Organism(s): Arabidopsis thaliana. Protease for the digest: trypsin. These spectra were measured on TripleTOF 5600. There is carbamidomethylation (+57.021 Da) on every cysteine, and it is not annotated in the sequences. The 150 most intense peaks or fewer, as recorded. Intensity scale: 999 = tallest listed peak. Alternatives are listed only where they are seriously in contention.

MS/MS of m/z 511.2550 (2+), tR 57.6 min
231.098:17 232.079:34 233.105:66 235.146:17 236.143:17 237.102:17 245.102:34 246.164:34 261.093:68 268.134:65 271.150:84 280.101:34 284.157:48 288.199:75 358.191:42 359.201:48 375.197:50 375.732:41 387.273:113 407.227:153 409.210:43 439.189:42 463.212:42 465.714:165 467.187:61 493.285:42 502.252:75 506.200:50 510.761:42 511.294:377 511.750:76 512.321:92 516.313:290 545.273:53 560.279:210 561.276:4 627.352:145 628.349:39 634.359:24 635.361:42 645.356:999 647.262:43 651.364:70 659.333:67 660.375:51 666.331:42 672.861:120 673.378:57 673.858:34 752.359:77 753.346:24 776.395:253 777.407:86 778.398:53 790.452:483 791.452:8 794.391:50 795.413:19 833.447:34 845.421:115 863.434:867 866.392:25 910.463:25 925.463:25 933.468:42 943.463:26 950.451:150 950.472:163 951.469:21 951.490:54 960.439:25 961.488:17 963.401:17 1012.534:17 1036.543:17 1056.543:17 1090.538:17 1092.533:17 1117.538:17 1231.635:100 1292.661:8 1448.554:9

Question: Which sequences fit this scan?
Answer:
* ASSMEEVLR [secure]

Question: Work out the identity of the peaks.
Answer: 645.356 (y5+); 863.434 (y7+); 516.313 (y4+); 776.395 (y6+); 950.451 (y8+); 627.352 (y5-H2O+); 845.421 (y7-H2O+); 387.273 (y3+); 288.199 (y2+); 502.252 (parent-H2O++); 506.200 (b5+); 628.349 (y5-H2O+ isotope)

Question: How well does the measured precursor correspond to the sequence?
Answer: The calculated m/z is 511.2528, so the error is +4.4 ppm.

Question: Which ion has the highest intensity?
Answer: m/z 645.356: y5+, the last 5 residues (EEVLR), charge 1+.

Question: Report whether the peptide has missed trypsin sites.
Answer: Zero missed sites.

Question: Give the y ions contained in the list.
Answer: y2, y3, y4, y5, y6, y7 and y8.